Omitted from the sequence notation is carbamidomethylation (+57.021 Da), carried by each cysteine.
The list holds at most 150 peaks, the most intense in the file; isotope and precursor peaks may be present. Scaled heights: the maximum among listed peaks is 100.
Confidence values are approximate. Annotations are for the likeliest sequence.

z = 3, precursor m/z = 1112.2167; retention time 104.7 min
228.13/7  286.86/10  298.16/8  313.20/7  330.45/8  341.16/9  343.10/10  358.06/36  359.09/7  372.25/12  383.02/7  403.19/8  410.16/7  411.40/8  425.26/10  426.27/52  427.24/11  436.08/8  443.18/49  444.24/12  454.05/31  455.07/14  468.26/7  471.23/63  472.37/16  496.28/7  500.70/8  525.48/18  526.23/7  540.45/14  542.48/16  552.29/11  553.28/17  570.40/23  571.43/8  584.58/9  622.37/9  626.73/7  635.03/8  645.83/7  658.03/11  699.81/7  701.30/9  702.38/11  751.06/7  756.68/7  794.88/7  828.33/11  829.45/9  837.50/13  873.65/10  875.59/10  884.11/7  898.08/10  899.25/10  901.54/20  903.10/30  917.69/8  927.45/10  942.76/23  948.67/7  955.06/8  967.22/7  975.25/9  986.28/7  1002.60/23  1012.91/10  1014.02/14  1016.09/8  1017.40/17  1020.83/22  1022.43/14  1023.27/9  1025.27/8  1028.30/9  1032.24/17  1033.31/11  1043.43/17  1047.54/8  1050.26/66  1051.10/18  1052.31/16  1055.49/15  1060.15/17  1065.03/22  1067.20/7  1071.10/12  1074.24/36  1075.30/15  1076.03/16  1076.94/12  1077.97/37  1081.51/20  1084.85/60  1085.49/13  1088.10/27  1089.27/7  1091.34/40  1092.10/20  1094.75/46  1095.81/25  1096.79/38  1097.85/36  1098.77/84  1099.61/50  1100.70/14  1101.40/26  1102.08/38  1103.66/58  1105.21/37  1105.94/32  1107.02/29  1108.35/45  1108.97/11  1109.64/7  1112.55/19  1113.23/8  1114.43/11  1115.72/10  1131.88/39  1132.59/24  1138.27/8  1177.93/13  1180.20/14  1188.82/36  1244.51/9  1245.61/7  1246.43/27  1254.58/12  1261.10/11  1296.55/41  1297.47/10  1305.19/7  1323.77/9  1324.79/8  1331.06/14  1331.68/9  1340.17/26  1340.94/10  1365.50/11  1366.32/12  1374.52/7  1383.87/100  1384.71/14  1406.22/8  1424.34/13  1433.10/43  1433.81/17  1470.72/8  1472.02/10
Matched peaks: 403.19 y3 +EVR; 701.30 y6 +QGI; 901.54 y8 +AE; 1115.72 y10 +TL; 1323.77 y12 +AH; 1470.72 y13 +F; 942.76 y16(2+) +WNL; 1050.26 y19(2+) +GGT; 1131.88 y20(2+) +Y; 1296.55 y23(2+) +TDL; 1433.10 y26(2+) +VSS; 358.06 b4; 471.23 b5 +I; 570.40 b6 +V; 341.16 b4-17; 552.29 b6-18; 553.28 b6-17; 828.33 b9-17; 1055.49 b11-18; 359.09 b4 13C; 472.37 b5 13C; 571.43 b6 13C; 1324.79 y12 13C
Match: AGDNIVSSTDLYGGTWNLFAHTLAEQGIEVR 90%
PTMs: none
Molecular formula: C147H224N40O49
Intensity explained: 18%
Cleavages seen: 13 of 30
Neutral mass: 3333.628 Da
Order not shown by the fragments: A1-N4, T9-L11, G13-T15, W16-L18, A20-H21, T22-L23, A24-E25, Q26-I28, E29-R31

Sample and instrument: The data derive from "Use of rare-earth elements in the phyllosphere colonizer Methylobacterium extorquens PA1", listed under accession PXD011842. Taxonomy: Methylorubrum extorquens PA1. Conditions of this sample: strain: PA1; material: bacterial cells; setting: in planta (Arabidopsis thaliana phyllosphere). Peptides were produced with trypsin as the protease. The instrument was Orbitrap Fusion, and the fragmentation method was HCD. Low-resolution MS/MS; allow 0.5 m/z on fragment masses.